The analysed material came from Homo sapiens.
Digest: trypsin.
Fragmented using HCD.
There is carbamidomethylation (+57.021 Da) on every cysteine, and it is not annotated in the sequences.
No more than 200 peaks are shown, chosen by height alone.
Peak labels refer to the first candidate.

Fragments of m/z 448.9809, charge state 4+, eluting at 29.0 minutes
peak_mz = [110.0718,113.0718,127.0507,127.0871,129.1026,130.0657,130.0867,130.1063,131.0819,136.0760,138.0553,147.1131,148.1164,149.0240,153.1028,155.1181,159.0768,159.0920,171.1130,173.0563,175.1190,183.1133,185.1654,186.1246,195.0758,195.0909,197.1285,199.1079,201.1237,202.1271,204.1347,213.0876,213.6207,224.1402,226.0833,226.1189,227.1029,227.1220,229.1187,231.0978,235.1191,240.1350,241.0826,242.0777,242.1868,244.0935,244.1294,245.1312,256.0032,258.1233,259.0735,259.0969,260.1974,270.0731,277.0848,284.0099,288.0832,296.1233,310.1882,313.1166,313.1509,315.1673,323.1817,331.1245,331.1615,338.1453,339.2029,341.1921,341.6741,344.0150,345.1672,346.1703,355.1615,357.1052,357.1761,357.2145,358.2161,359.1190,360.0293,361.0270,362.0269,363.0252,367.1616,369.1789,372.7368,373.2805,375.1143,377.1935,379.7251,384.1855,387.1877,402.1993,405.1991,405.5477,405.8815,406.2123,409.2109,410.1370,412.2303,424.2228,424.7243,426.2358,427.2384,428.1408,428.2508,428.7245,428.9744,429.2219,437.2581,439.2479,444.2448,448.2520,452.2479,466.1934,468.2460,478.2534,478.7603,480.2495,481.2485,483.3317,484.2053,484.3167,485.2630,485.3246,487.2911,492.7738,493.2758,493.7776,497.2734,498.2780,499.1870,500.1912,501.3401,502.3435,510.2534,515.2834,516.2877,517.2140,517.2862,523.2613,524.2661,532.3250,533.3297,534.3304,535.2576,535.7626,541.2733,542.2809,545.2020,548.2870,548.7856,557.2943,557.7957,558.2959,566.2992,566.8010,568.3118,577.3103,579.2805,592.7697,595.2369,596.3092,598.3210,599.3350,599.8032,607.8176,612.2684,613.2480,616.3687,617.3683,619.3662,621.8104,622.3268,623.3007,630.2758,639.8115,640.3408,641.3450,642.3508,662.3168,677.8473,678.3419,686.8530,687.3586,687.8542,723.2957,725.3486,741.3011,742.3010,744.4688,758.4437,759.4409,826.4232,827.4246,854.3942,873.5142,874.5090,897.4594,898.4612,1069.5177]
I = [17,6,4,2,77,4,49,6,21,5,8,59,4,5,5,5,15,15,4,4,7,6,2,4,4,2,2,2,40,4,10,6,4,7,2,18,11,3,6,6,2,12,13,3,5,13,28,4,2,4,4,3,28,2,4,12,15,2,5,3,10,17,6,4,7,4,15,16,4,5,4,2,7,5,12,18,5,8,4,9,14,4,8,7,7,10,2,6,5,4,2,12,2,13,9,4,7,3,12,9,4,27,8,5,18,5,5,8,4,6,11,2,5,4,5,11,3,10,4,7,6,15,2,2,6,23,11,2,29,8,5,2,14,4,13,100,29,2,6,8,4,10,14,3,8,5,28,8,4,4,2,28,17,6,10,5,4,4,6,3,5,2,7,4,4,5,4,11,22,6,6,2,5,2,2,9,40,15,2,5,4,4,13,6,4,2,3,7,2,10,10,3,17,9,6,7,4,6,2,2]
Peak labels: y1-H2O+ = 129.1026, y1-NH3+ = 130.0867, y1-H2O+ isotope = 130.1063, int SA-CO = 131.0819, y1+ = 147.1131, y1+ isotope = 148.1164, int SA = 159.0768, int IS-H2O = 183.1133, int IS = 201.1237, int IS isotope = 202.1271, b4-H2O++ = 213.6207, b2-H2O+ = 226.1189, b2-NH3+ = 227.1029, b2-H2O+ isotope = 227.1220, int DI = 229.1187, y2-H2O+ = 242.1868, int DQ = 244.0935, b2+ = 244.1294, b2+ isotope = 245.1312, int M[+15.9949]E-H2O = 259.0735, y2+ = 260.1974, int M[+15.9949]E = 277.0848, b3-H2O+ = 339.2029, int DQL = 357.1761, b3+ = 357.2145, b3+ isotope = 358.2161, int EEK-H2O = 369.1789, y6++ = 372.7368, y3+ = 373.2805, int EEK = 387.1877, b4-H2O+ = 426.2358, b4-H2O+ isotope = 427.2384, y7-H2O++ = 428.2508, y7++ = 437.2581, b4+ = 444.2448, y4-H2O+ = 483.3317, y4-NH3+ = 484.3167, y4-NH3+ isotope = 485.3246, a5+ = 487.2911, y8-H2O++ = 492.7738, y8-H2O++ isotope = 493.2758, y8-H2O++ 2nd isotope = 493.7776, b5-H2O+ = 497.2734, b5-H2O+ isotope = 498.2780, y4+ = 501.3401, y4+ isotope = 502.3435, b5+ = 515.2834, b5+ isotope = 516.2877, b5+ 2nd isotope = 517.2862, y9-H2O++ = 557.2943, y9-H2O++ isotope = 557.7957, y9-H2O++ 2nd isotope = 558.2959, y9++ = 566.2992, y9++ isotope = 566.8010, b6-CH4SO+ = 598.3210, y5-NH3+ = 599.3350, y10-CH4SO++ = 607.8176, y5+ = 616.3687, y5+ isotope = 617.3683, y10++ = 639.8115, b6+ = 662.3168, y6+ = 744.4688, y7+ = 873.5142
Interpretation: KDISAM[+15.9949]EEEKDQLIK, 0.99
Theoretical neutral mass: 1791.8924 Da; Share of listed intensity explained: 52%; From protein: Intraflagellar transport protein 81 homolog (IFT81, Q8WYA0); Residues: 173-187; Organism: Homo sapiens; Measured neutral mass: 1791.894 Da